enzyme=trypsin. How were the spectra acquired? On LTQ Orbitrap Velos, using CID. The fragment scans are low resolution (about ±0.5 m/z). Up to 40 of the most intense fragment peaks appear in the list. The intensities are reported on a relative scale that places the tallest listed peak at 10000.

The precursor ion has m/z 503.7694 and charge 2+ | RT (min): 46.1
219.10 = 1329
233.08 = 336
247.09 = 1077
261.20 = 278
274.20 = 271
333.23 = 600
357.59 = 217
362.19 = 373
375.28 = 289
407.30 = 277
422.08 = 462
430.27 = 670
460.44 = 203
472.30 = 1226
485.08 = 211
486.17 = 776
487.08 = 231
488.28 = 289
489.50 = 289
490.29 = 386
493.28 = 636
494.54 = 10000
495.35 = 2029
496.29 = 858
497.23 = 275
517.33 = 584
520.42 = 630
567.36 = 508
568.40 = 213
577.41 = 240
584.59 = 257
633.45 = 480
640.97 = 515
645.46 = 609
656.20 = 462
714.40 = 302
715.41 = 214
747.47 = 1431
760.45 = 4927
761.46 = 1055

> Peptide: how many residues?
Number of residues: 9.

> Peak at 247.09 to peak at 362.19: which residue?
A gap of 115.10 fits aspartate (D), residue mass 115.03.

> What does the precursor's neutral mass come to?
Multiplying (m/z − 1.00728) by 2 gives a neutral mass of 1005.524 Da.

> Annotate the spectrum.
  274.20 y_2 +VR
  517.33 y_5 +SGV
  645.46 y_6 +Q
  760.45 y_7 +D
  247.09 b_2 +FV
  362.19 b_3 +D
  490.29 b_4 +Q
  577.41 b_5 +S
  472.30 b_4-H2O
  219.10 a_2
  494.54 prec-H2O^2+
  761.46 y_7 iso1

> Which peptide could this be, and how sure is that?
FVDQSGVVR (firm)

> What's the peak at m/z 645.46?
The signal at m/z 645.46 is annotated y_6: the last 6 residues (QSGVVR), charge 1+.

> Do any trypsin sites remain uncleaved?
No missed cleavages.